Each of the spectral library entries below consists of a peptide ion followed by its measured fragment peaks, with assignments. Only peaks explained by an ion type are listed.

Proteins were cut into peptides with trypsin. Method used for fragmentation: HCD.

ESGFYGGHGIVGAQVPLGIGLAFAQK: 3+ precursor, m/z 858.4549
110.07 23 imm. H
120.08 71 imm. F
129.07 23 internal-GA
129.10 43 y1-H2O
130.09 15 y1-NH3
136.08 33 imm. Y
147.11 30 y1
183.15 50 internal-PL-CO
197.13 13 internal-VP
200.14 13 internal-QV-CO
211.14 31 internal-PL
228.14 15 internal-QV
242.15 31 internal-GLA
257.13 16 internal-GAQ
268.17 26 internal-PLG
346.21 12 y3
493.28 17 y4
557.84 26 y11++
564.32 18 y5
734.43 43 y7
892.36 14 b9
904.53 52 y9
987.43 17 b10-H2O
1005.45 24 b10
1017.62 16 y10
1086.50 15 b11-H2O
1104.52 30 b11
1114.67 100 y11
1232.58 30 b13
1360.63 30 b14
1459.70 21 b15
Certainty: firm, 99%

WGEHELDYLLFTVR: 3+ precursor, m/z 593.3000
110.07 9 imm. H
120.08 58 imm. F
136.08 59 imm. Y
159.09 27 imm. W
173.13 5 internal-TV-CO
175.12 29 y1
201.12 7 internal-TV
233.17 20 internal-LF-CO
257.16 10 y2-NH3
261.16 11 internal-LF
267.11 6 internal-EH
274.19 10 y2
375.24 32 y3
495.22 5 internal-HELD
504.29 7 y4-H2O
505.28 6 y4-NH3
522.31 100 y4
635.39 85 y5
639.25 10 b5
748.48 15 y6
867.36 33 b7
911.54 5 y7
1002.44 8 a8
1030.43 34 b8
1143.52 11 b9
Certainty: firm, 99%